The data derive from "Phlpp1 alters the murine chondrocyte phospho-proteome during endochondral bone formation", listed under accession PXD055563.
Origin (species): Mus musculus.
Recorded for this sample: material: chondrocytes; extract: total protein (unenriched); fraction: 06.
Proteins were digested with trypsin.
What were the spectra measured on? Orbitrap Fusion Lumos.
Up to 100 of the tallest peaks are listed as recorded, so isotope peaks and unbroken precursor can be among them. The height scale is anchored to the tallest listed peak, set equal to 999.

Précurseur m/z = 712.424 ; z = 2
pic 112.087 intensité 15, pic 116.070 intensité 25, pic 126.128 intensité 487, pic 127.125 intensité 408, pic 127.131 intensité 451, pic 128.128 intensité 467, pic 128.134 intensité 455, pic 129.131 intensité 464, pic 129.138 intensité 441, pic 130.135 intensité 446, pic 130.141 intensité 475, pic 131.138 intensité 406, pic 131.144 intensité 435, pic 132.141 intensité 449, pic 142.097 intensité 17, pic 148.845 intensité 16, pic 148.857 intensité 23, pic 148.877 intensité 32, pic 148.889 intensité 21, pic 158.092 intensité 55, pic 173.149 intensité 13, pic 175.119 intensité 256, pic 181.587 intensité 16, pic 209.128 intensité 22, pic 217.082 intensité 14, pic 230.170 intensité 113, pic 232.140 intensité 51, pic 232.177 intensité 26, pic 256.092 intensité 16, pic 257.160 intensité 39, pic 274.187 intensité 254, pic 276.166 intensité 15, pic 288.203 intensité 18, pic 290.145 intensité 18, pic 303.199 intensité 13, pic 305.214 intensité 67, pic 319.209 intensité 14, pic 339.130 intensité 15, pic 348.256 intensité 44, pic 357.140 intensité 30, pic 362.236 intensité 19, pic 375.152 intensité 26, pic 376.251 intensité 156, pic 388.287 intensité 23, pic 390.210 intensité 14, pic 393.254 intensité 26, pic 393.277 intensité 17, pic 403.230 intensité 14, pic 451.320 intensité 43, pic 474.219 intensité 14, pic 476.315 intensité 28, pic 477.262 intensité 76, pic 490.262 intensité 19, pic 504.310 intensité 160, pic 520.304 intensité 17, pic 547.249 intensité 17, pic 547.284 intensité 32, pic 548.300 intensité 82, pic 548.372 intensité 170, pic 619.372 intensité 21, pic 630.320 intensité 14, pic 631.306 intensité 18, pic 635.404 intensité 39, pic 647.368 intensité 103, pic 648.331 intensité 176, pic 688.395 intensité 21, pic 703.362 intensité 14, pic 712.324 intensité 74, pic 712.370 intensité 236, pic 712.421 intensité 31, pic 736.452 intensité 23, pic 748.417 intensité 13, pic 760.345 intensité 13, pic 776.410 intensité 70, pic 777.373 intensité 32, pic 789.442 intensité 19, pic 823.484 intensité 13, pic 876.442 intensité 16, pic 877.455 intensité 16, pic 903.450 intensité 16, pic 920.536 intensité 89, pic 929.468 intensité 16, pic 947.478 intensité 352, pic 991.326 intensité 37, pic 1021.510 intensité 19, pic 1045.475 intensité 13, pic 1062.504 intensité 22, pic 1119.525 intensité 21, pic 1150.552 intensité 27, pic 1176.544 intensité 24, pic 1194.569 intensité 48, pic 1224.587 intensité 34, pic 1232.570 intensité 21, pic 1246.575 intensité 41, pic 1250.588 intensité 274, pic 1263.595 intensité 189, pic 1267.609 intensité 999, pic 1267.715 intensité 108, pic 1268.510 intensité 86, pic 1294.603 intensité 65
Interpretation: [+304.2071]-AQPSTSPK[+304.2071]
Confidence: 90%
Runners-up: none close
Molecular formula: C50[13C]14H108N12[15N]4O19 | Monoisotopic mass: 1422.8328 Da | Matched intensity: 57% | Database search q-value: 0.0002 | Measured neutral mass: 1422.833 Da | Residues whose order the peaks leave open: none
Fragment annotation: 126.128 reporter ion, 130.141 reporter ion, 128.128 reporter ion, 129.131 reporter ion, 128.134 reporter ion, 127.131 reporter ion, 132.141 reporter ion, 130.135 reporter ion, 129.138 reporter ion, 131.144 reporter ion, 127.125 reporter ion, 131.138 reporter ion, 548.372 y2, 504.310 b2, 376.251 b1, 920.536 y6, 305.214 intact tag, 348.256 a1, 451.320 y1, 635.404 y3, 712.421 p^2, 476.315 a2, 736.452 y4, 688.395 b4, 789.442 b5, 823.484 y5
Apparently also in the isolation window: [+304.2071]-GDAVETGSEVR (2+), giving 175.119 y1, 274.187 y2, 403.230 y3, 477.262 b2, 490.262 y4, 547.284 y5, 548.300 b3, 647.368 b4, 648.331 y6, 776.410 b5, 777.373 y7, 876.442 y8, 877.455 b6, 947.478 y9, 1021.510 b8, 1062.504 y10, 1150.552 b9